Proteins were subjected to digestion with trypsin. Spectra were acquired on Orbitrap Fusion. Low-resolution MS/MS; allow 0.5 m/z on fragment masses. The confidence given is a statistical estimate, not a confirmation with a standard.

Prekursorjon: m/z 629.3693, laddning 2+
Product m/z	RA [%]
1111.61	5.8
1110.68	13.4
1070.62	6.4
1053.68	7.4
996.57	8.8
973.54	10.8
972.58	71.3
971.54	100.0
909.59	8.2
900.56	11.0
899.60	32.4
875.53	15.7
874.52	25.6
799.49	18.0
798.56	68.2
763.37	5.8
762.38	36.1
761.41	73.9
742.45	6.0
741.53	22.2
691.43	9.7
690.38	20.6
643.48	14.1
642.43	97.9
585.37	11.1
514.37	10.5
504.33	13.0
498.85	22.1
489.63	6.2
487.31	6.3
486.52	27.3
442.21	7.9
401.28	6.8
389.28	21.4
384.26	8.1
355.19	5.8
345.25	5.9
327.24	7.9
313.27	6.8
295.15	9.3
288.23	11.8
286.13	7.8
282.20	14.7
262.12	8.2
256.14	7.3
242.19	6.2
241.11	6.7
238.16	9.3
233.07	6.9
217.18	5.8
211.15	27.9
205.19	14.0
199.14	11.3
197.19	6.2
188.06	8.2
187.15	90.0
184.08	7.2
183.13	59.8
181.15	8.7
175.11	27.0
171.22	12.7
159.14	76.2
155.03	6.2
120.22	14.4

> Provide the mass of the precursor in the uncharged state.
Taking the proton mass 1.00728 off the m/z and then multiplying by 2 gives 1256.724 Da.

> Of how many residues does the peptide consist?
The peptide is 13 residues long.

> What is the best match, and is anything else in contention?
FGGPTGVGALLLR (confidence 99%)

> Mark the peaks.
y1	175.11
y2	288.23
y3	401.28
y4	514.37
y5	585.37
y6	642.43
y7	741.53
y8	798.56
y9	899.60
y10	996.57
y10^2	498.85
y11	1053.68
y12	1110.68
b2	205.19
b3	262.12
y3-NH3	384.26
b2-H2O	187.15
b5-H2O	442.21
y6+i	643.48
y7+i	742.45
y8+i	799.49
y9+i	900.56
y12+i	1111.61